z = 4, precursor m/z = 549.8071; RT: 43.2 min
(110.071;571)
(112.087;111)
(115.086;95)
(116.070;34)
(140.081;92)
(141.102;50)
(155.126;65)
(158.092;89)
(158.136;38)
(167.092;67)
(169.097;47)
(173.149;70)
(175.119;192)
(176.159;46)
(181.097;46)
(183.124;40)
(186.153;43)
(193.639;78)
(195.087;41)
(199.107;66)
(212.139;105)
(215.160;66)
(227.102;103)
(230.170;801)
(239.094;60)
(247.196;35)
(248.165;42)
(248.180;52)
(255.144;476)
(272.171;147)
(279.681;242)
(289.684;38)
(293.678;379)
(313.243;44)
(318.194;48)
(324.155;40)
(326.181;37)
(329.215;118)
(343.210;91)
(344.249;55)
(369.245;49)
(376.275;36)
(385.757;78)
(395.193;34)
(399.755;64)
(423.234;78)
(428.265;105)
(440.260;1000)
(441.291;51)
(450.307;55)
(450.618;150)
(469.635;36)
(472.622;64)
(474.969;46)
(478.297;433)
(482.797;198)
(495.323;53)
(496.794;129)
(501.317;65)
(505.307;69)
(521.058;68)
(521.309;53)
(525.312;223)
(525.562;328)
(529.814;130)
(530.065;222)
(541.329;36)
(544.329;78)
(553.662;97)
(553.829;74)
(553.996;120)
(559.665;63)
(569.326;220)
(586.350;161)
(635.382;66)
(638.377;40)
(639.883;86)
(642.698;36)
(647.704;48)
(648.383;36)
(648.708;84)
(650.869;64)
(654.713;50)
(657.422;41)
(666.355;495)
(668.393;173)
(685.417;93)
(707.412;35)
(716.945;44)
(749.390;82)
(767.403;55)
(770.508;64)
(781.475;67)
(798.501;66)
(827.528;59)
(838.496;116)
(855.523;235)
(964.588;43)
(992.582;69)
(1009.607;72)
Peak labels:
440.260: y4
230.170: cleaved tag
110.071: imm(H)
666.355: y6
255.144: y2-NH3
293.678: b3(2+)
525.562: p-H3PO4(4+)+i
855.523: b6
525.312: p-H3PO4(4+)
569.326: b3-NH3
175.119: y1
668.393: b4-NH3
586.350: b3
450.618: b8(3+)
272.171: y2
496.794: b7(2+)
838.496: b6-NH3
112.087: imm(R-NH3)
428.265: b6(2+)
227.102: int PE
685.417: b4
343.210: y3
158.092: y1-NH3
749.390: y7-H3PO4
423.234: y4-NH3
193.639: b1(2+)
553.829: y8-H3PO4(2+)
992.582: b7
167.092: int GH-CO
781.475: b5-NH3
798.501: b5
199.107: int PE-CO
770.508: a5
399.755: b5(2+)
650.869: y10-H3PO4(2+)
827.528: a6
495.323: int HK[TMT6plex]
141.102: int PA-CO
169.097: int PA
716.945: b9-H3PO4(2+)
964.588: a7
657.422: a4
195.087: int GH
324.155: int PEP
326.181: y3-NH3
707.412: y11-H3PO4(2+)
395.193: int PEPA
Top candidate: [TMT6plex]-RAEVLGHK[TMT6plex]T[Phospho]PEPAPR
Reliability: 0.99
PTMs: a TMT 6/10/11-plex tag on the N-terminus, a TMT 6/10/11-plex tag on K8 and phosphorylation on T9
Formula: C88[13C]8H161N26[15N]2O28P
Theoretical neutral mass: 2195.1982 Da
Precursor error: +0.5 ppm
Bond coverage: 12 of 14
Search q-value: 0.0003
Protein match: Septin-9 (SEPTIN9, Q9UHD8)
Protein positions: 134-148
Species: Homo sapiens
Observed mass: 2195.199 Da
Order not shown by the fragments: A2-E3, P10-E11

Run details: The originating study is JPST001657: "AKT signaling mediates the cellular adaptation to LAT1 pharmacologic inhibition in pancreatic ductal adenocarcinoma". The biological material was derived from Homo sapiens. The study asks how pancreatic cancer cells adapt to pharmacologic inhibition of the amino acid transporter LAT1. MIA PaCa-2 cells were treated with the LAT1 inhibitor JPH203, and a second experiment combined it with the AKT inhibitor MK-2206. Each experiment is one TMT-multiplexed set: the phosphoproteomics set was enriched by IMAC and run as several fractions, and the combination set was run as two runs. Digestion protease: trypsin. The data come from Q Exactive.